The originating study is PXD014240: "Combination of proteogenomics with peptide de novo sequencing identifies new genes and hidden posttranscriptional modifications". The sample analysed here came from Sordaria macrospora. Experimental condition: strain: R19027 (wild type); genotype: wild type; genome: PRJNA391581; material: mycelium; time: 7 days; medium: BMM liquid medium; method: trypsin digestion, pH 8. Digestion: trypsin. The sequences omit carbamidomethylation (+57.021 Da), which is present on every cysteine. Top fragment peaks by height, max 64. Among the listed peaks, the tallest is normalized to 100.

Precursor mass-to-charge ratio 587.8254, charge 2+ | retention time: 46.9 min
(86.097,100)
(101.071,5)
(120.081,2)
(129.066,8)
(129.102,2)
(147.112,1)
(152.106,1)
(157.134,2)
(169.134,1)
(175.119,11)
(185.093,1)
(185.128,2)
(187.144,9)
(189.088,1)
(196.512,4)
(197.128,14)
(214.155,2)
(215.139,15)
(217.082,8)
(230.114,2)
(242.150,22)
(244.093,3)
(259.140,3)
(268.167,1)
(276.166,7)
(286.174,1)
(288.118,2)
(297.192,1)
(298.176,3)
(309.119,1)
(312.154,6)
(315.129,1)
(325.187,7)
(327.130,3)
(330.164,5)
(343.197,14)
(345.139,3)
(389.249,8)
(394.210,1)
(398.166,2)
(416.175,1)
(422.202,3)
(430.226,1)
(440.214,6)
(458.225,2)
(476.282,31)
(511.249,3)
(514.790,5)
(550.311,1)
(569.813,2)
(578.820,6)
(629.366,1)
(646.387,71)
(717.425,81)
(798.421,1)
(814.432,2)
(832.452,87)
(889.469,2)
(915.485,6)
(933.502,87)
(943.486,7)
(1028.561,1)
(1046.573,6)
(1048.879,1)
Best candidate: GALTDAGLSLTR, 99%
Modified residues: none
Calculated monoisotopic mass: 1173.6354 Da
Precursor mass error: +0.8 ppm
Share of listed intensity explained: 92%
Bonds covered: 9 of 11
Protein's organism: Sordaria macrospora
Fragment assignments:
175.119 y1
276.166 y2
389.249 y3
476.282 y4
646.387 y6
717.425 y7
832.452 y8
933.502 y9
129.066 b2
242.150 b3
343.197 b4
458.225 b5
259.140 y2-17
629.366 y6-17
915.485 y9-18
514.790 y10-18^2
550.311 y11-18^2
325.187 b4-18
440.214 b5-18
511.249 b6-18
101.071 a2
214.155 a3
430.226 a5
578.820 p-18^2
157.134 int AL-28
185.128 int AL
187.144 int LT-28
189.088 int TD-28
197.128 int LT-18
215.139 int LT
217.082 int TD
244.093 int DAG
268.167 int ALT-18
286.174 int ALT
288.118 int TDA
312.154 int LTD-18
330.164 int LTD
345.139 int TDAG
86.097 imm. L/I